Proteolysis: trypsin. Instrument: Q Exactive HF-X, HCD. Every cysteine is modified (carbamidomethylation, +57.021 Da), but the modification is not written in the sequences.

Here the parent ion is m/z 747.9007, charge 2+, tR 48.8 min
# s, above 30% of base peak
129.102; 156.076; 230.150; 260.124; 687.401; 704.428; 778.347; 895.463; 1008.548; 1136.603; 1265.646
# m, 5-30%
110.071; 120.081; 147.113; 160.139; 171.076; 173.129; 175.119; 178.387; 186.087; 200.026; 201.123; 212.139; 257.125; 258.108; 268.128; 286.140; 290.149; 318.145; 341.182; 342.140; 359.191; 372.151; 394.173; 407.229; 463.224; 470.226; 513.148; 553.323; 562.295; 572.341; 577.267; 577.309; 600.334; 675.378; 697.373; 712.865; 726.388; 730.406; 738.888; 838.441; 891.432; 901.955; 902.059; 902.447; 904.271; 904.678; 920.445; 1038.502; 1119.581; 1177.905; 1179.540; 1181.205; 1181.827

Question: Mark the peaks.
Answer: 895.463 is y9; 1265.646 is y12; 1008.548 is y10; 230.150 is b2; 1136.603 is y11; 562.295 is y6; 463.224 is y5; 675.378 is y7; 838.441 is y8; 175.119 is y1; 359.191 is b3; 341.182 is b3-H2O; 697.373 is y13 2+; 600.334 is b5; 212.139 is b2-H2O; 738.888 is precursor-H2O 2+; 1119.581 is y11-NH3; 258.108 is int(EQ); 470.226 is b4-NH3; 572.341 is a5

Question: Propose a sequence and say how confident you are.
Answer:
1. TKEQLGYLVSSGGR (prob. 0.99)

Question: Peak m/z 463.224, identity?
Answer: The peak at m/z 463.224 comes from y5, that is, the last 5 residues (SSGGR), charge 1+.

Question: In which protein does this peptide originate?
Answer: Related to ste23-metalloprotease involved in a-factor processing (A0A0F7SHE7), residues 863 to 876.

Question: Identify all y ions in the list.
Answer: y1, y5, y6, y7, y8, y9, y10, y11, y12 and y13.

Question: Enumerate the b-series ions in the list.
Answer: b2, b3 and b5.